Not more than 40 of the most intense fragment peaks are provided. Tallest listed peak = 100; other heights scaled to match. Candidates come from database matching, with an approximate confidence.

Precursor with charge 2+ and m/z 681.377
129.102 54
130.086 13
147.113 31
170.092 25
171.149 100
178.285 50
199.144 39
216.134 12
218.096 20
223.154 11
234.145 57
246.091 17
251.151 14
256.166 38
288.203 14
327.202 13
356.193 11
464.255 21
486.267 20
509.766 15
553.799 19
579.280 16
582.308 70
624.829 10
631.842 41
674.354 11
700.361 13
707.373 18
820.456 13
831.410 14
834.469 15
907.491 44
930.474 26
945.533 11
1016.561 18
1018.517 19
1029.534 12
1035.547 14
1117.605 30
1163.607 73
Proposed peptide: VVGAQSLKDMVSK
Conf.: 99%
Chemical formula: C58H104N16O19S
Calculated mass: 1360.7384 Da
Backbone bonds with an ion: 12 of 12
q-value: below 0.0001
Residues the ladder does not order: none
Annotated peaks:
y1-H2O	129.102
y1-NH3	130.086
y1	147.113
a2	171.149
b2	199.144
y2-H2O	216.134
y2	234.145
b3	256.166
b4	327.202
internal-VGAQ	356.193
y4	464.255
y9-NH3 2+	509.766
y10 2+	553.799
y5	579.280
y11 2+	582.308
y12 2+	631.842
y6	707.373
y7	820.456
y8	907.491
y9-NH3	1018.517
b10	1029.534
y9	1035.547
y11	1163.607

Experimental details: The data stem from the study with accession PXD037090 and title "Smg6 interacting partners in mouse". Taxon: Mus musculus. The enzyme used for digestion was trypsin. Mass spectrometer: LTQ Orbitrap Elite. Fragmentation method: HCD.